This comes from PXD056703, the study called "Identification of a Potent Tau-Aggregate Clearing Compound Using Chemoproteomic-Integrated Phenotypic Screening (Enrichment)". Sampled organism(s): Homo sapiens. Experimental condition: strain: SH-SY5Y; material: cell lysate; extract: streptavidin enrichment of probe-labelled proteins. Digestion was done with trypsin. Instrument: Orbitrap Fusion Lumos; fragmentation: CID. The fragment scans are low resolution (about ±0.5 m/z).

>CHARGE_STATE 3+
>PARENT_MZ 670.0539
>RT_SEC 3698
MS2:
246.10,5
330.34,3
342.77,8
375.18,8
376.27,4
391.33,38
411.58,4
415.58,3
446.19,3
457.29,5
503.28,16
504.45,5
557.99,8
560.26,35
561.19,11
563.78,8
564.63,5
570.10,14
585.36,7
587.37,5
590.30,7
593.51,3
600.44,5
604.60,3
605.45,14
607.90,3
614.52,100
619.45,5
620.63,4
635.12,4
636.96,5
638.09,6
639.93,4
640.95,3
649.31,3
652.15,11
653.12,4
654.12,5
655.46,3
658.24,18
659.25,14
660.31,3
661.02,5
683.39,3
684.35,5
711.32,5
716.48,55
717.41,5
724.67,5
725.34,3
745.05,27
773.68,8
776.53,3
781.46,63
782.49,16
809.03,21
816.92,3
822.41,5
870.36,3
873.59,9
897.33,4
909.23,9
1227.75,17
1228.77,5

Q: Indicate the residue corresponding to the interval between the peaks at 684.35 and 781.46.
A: For a gap of 97.11, the match is proline (P), with residue mass 97.05.

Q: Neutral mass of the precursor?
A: 2007.140 Da, which is the difference m/z − 1.00728 multiplied by 3.

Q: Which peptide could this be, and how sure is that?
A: IDDIADGAVK[TMT6plex]PPPNK[TMT6plex] (almost certain)

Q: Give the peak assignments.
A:
391.33 → y5^2
457.29 → b4
570.10 → y6^2
587.37 → y3
605.45 → b10-H2O^2
614.52 → b10^2
619.45 → y7^2
683.39 → y9^2
684.35 → y4
776.53 → y11^2
781.46 → y5
782.49 → y5 iso1
816.92 → b14^2
870.36 → b9
1227.75 → b10
1228.77 → b10 iso1

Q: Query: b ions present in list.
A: b4, b9, b10 and b14.

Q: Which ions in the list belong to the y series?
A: y3, y4, y5, y6, y7, y9 and y11.

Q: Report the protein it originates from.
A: Hepatoma-derived growth factor-related protein 2 (HDGFL2, Q7Z4V5), residues 25 to 39.

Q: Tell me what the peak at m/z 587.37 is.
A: The peak at m/z 587.37 is y3: the last 3 residues (PNK), charge 1+.